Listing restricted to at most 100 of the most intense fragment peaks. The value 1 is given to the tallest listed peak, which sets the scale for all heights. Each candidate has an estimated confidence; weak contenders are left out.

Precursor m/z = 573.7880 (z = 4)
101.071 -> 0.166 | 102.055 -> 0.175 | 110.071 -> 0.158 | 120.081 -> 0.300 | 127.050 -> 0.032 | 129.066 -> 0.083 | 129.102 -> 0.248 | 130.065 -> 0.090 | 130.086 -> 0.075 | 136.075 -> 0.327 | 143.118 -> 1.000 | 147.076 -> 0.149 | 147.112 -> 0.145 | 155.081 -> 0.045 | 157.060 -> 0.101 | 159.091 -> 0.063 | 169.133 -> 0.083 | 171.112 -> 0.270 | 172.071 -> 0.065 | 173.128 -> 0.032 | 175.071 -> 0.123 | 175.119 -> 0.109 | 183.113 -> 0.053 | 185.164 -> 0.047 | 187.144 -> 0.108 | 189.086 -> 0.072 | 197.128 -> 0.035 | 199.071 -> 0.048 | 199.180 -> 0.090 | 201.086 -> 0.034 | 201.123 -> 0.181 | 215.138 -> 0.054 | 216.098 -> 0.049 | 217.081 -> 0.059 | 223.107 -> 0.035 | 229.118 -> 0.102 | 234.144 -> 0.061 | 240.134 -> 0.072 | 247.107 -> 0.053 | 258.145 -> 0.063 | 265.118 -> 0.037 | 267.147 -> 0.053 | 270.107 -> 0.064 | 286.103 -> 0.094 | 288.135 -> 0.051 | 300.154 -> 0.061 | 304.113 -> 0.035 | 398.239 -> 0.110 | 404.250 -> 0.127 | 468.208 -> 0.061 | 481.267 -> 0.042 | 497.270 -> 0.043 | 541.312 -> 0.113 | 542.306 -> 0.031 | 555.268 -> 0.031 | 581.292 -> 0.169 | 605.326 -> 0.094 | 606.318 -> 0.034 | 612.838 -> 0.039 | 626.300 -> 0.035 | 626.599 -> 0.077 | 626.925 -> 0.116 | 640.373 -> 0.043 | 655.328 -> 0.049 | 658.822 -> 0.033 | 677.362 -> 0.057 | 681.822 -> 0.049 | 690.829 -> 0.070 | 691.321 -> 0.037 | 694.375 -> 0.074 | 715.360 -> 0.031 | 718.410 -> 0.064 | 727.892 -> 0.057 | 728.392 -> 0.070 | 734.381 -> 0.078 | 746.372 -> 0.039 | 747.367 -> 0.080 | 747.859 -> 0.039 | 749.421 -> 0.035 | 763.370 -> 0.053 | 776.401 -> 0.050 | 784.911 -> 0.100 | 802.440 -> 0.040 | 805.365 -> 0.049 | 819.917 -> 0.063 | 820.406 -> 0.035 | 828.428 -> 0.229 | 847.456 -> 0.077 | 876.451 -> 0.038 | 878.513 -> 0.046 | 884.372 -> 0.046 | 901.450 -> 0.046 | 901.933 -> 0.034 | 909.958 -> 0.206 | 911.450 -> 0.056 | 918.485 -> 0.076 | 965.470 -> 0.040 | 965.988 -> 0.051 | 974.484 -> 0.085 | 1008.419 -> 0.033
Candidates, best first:
#1 GISSQ[Deamidated]YSNTEERLWVHGLSK 95%
PTMs: deamidation on Q5
Formula: C100H154N28O34
Precursor mass error: +2.0 ppm
Matched intensity: 46%
Backbone bonds with an ion: 13 of 19
Source protein: Semenogelin-1 (SEMG1, P04279)
Taxon: Homo sapiens
Measured neutral mass: 2291.123 Da
Residues the ladder does not order: G1-I2, E10-W14, G17-L18
What each peak is:
immonium E	102.055
immonium H	110.071
y(1)-H2O	129.102
y(1)-NH3	130.086
immonium Y	136.075
a(2)	143.118
y(1)	147.112
immonium W	159.091
b(2)	171.112
y(2)	234.144
b(3)-H2O	240.134
b(3)	258.145
internal-SSQ[Deamidated]-H2O	286.103
internal-SSQ[Deamidated]	304.113
y(4)	404.250
y(5)	541.312
y(6)	640.373
y(11)(2+)	677.362
y(12)(2+)	727.892
y(12)(2+) isotope	728.392
y(13)-NH3(2+)	776.401
y(13)(2+)	784.911
y(14)-NH3(2+)	819.917
y(14)(2+)	828.428
y(15)-NH3(2+)	901.450
y(15)(2+)	909.958
y(16)-H2O(2+)	965.470
y(16)(2+)	974.484

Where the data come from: Material from Homo sapiens was analysed. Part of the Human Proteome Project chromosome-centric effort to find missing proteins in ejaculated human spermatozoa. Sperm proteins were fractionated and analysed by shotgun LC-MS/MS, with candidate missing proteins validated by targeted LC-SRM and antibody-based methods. Sample details: material: ejaculated spermatozoa. Cleaved with trypsin. Fragment ions were generated by HCD.